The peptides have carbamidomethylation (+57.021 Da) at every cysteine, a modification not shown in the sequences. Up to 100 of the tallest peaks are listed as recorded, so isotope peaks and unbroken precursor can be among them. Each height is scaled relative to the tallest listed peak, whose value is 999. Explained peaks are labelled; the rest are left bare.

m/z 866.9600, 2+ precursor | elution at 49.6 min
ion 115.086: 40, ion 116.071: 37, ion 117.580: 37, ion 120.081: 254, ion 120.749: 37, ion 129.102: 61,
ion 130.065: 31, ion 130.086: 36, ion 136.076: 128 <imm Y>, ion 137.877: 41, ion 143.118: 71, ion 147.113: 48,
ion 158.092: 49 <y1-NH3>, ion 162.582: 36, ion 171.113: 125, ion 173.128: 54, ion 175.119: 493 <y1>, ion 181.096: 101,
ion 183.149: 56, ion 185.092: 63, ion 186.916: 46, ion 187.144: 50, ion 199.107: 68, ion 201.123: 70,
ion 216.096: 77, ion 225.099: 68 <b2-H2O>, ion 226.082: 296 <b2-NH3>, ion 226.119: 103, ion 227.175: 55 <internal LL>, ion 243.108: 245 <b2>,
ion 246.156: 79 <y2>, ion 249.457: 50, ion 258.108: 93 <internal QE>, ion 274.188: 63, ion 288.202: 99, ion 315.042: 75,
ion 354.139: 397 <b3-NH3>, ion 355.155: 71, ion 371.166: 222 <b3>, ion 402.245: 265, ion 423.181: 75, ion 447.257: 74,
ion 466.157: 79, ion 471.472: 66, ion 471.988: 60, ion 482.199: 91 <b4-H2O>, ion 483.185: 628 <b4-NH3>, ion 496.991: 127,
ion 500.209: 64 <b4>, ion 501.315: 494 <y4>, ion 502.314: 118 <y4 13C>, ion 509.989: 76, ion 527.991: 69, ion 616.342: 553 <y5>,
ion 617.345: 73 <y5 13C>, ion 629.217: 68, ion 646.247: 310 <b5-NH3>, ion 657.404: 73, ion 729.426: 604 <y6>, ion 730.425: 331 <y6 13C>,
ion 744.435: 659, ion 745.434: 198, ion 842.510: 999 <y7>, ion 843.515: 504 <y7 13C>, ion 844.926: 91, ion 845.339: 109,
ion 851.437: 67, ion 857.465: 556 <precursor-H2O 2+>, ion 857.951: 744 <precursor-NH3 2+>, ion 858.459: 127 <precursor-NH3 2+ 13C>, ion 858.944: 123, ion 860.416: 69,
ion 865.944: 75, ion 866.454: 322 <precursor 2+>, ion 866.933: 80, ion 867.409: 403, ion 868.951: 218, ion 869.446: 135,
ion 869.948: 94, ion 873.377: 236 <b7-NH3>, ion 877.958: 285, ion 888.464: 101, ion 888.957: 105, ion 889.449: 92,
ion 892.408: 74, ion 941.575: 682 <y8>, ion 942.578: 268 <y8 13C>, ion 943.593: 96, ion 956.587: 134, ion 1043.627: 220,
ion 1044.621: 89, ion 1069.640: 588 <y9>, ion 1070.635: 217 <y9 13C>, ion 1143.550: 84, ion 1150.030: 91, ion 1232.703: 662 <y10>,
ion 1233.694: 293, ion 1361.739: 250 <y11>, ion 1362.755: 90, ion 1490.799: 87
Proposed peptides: {"QNQEYQVLLDVRAR selected as M+1": "very likely, 90%"}
Chemical formula: C74H122N24O24
Monoisotopic mass: 1730.9064 Da
Bond coverage: 11 of 13

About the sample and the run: Species of origin: Homo sapiens. Proteolysis was carried out with trypsin. These are HCD spectra.